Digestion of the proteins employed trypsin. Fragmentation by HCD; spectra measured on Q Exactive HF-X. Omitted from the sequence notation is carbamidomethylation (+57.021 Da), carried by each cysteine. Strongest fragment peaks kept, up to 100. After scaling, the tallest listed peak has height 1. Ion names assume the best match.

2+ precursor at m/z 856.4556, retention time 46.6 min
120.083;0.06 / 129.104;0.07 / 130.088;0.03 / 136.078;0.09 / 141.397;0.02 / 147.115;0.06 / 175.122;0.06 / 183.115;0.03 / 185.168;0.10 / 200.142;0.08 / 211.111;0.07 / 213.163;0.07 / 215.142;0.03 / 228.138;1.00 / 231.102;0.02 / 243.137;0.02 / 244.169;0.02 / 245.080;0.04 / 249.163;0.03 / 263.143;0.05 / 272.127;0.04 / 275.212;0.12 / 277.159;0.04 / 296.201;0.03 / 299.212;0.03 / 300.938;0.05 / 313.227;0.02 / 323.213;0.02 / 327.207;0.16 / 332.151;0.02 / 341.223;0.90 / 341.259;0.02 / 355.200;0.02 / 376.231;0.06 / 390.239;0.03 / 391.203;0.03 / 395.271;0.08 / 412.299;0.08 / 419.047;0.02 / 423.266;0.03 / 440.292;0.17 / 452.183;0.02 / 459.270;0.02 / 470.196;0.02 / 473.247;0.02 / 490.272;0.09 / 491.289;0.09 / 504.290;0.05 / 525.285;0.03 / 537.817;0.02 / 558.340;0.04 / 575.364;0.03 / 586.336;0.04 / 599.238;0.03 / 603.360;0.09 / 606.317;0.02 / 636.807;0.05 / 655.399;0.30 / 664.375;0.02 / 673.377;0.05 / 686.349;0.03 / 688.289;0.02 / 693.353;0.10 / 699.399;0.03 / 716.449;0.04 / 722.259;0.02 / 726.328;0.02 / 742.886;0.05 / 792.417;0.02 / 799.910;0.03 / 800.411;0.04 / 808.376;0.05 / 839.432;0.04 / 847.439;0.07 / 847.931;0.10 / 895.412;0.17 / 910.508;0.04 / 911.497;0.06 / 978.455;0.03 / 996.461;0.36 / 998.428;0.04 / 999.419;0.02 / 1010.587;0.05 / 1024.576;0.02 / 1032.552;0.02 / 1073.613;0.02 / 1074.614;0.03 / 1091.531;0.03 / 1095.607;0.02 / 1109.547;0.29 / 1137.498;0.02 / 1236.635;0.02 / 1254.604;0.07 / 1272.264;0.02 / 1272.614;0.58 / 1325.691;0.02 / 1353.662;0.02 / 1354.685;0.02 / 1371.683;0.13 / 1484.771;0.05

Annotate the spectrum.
{"129.10": "y1-H2O", "130.09": "y1-NH3", "136.08": "immonium Y", "147.12": "y1", "185.17": "int. LV-CO", "200.14": "a2", "211.11": "b2-NH3", "213.16": "int. LV", "215.14": "int. LT", "228.14": "b2", "249.16": "int. YL-CO", "263.14": "int. VY", "275.21": "y2", "277.16": "int. YL", "313.23": "a3", "323.21": "b3-H2O", "327.21": "int. NLV", "341.22": "b3", "376.23": "int. LVY", "390.24": "y3", "412.30": "a4", "423.27": "b4-NH3", "440.29": "b4", "490.27": "int. NLVY", "491.29": "y4", "575.36": "a5", "586.34": "b5-NH3", "603.36": "b5", "606.32": "y5", "636.81": "y11^2+", "686.35": "y12^2+", "693.35": "y6", "716.45": "b6", "742.89": "y13^2+", "799.91": "y14^2+", "800.41": "y14^2+ isotope", "808.38": "y7", "847.93": "prec-NH3^2+", "895.41": "y8", "978.46": "y9-H2O", "996.46": "y9", "1091.53": "y10-H2O", "1109.55": "y10", "1254.60": "y11-H2O", "1272.61": "y11", "1353.66": "y12-H2O", "1371.68": "y12", "1484.77": "y13"}

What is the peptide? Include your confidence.
INLVYLTSDSDTDKK
Certainty: 99%